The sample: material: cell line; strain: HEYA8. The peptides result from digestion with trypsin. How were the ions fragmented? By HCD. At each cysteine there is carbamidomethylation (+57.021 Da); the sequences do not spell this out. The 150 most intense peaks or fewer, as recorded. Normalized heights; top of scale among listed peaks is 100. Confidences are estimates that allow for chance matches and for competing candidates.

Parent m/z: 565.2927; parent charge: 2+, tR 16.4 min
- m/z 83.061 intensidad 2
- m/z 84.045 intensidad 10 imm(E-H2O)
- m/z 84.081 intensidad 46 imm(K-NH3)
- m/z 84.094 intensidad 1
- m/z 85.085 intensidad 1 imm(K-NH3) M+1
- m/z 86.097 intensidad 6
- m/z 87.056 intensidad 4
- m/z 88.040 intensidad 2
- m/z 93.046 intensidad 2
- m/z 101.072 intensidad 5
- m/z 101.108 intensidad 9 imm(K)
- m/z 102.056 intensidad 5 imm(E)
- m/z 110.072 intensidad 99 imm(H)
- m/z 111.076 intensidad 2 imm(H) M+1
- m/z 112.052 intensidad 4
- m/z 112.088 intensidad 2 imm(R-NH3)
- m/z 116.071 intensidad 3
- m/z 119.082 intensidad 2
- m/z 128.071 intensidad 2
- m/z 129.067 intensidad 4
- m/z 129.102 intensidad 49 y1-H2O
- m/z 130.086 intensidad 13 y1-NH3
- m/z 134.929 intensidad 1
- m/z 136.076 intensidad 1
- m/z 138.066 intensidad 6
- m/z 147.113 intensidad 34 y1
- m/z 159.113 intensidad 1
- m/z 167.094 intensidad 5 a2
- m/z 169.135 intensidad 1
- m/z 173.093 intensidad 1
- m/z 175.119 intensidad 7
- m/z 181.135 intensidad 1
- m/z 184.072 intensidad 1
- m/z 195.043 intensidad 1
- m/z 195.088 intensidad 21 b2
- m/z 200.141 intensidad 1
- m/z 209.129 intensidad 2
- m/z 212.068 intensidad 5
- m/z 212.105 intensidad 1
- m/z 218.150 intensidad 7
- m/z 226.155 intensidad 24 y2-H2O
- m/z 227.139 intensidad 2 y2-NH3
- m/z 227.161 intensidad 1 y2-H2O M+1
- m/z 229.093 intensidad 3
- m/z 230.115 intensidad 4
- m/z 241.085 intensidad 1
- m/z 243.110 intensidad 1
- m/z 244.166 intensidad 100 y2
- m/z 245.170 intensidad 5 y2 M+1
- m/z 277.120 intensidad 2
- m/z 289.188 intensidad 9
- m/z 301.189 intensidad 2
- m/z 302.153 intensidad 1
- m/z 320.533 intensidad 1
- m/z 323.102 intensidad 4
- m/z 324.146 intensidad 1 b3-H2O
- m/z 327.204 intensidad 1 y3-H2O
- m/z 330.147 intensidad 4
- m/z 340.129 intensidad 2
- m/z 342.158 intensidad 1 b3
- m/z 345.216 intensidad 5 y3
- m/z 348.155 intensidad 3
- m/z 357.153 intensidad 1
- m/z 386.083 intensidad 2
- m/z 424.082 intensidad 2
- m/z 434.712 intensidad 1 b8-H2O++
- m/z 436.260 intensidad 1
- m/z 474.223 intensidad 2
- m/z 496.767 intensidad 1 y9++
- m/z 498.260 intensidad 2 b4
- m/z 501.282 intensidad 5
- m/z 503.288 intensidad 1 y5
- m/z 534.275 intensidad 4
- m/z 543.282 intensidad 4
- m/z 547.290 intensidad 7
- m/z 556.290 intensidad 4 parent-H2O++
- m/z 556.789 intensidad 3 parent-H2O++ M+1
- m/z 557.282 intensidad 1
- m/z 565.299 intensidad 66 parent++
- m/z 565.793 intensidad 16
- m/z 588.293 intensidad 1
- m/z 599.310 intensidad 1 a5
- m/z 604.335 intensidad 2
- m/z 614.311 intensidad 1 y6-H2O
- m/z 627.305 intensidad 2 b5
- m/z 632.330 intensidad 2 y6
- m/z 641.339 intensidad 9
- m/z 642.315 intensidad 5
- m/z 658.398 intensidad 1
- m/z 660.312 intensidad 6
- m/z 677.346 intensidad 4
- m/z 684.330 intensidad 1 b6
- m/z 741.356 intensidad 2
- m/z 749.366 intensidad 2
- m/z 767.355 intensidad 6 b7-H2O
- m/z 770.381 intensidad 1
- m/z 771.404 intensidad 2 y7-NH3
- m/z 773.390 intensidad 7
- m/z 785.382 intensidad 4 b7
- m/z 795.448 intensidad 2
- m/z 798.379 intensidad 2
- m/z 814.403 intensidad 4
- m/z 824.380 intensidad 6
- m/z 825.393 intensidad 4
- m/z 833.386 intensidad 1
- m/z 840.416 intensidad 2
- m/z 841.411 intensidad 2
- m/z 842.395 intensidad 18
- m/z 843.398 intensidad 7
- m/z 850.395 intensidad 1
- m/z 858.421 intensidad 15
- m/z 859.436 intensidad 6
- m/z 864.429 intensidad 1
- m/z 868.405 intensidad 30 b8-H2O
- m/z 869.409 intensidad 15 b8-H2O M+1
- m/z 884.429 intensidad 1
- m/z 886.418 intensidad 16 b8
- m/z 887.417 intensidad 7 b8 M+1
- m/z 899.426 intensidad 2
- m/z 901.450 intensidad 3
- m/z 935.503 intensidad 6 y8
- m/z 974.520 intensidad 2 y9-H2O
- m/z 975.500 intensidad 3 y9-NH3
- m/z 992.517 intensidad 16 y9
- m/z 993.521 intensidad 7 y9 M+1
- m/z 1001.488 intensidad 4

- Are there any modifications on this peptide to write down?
  None to report.

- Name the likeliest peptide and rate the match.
  * HGFREGTTPK (confidence 99%)

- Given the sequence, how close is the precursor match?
  Using the theoretical m/z of 565.2911, one obtains an error of +2.9 ppm.